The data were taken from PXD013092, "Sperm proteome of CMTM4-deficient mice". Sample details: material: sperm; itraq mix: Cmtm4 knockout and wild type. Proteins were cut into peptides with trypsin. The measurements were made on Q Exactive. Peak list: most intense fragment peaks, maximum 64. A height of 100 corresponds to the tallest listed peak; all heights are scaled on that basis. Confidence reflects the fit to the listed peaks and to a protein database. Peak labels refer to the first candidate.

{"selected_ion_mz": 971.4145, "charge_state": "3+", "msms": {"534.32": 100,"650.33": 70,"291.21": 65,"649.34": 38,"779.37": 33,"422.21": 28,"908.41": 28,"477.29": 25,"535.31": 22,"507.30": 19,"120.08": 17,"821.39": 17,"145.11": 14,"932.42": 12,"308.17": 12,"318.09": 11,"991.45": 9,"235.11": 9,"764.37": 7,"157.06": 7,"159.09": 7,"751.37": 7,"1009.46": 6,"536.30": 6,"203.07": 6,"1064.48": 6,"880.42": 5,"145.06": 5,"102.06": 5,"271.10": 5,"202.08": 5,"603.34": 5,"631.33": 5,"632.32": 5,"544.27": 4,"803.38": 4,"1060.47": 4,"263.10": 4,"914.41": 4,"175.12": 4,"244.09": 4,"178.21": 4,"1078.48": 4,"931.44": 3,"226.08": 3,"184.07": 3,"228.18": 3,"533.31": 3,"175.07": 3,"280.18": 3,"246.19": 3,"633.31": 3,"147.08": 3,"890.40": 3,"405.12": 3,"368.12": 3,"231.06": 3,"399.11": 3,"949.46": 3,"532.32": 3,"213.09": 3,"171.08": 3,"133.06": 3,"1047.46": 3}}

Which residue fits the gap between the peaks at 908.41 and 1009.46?
A difference of 101.05 is observed; it matches threonine (T), residue mass 101.05.

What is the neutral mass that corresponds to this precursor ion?
2911.222 Da, from (m/z − 1.00728) × 3.

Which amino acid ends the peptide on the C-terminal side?
It is lysine (K).

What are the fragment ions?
[(102.06, "Imm-E"), (120.08, "Imm-F"), (145.06, "int. SG"), (145.11, "intact tag"), (147.08, "int. SS-CO"), (157.06, "int. SS-H2O"), (159.09, "Imm-W"), (175.07, "int. SS"), (184.07, "int. SGG-H2O"), (202.08, "int. SGG"), (203.07, "int. SD"), (231.06, "int. DD"), (235.11, "int. DF-CO"), (244.09, "int. DQ"), (263.10, "int. DF"), (280.18, "a1"), (291.21, "y1"), (308.17, "b1"), (318.09, "int. SDD"), (405.12, "int. SSDD"), (422.21, "b2"), (477.29, "y2"), (507.30, "a3"), (534.32, "y3"), (631.33, "y4-H2O"), (632.32, "b4-H2O"), (633.31, "b4-NH3"), (649.34, "y4"), (650.33, "b4"), (751.37, "a5"), (764.37, "y5"), (779.37, "b5"), (803.38, "y6-H2O"), (821.39, "y6"), (880.42, "a6"), (890.40, "b6-H2O"), (908.41, "b6"), (931.44, "y7-H2O"), (932.42, "y7-NH3"), (949.46, "y7"), (991.45, "b7-H2O"), (1009.46, "b7"), (1064.48, "y8"), (1078.48, "b8-H2O")]

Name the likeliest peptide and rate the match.
[iTRAQ4plex]-YNLDEETSSGGSSDDFDQGDN[Deamidated]GWK[iTRAQ4plex]
ID confidence: 0.99

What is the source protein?
Transmembrane 9 superfamily member 1 (Tm9sf1, Q9DBU0), residues 268 to 291.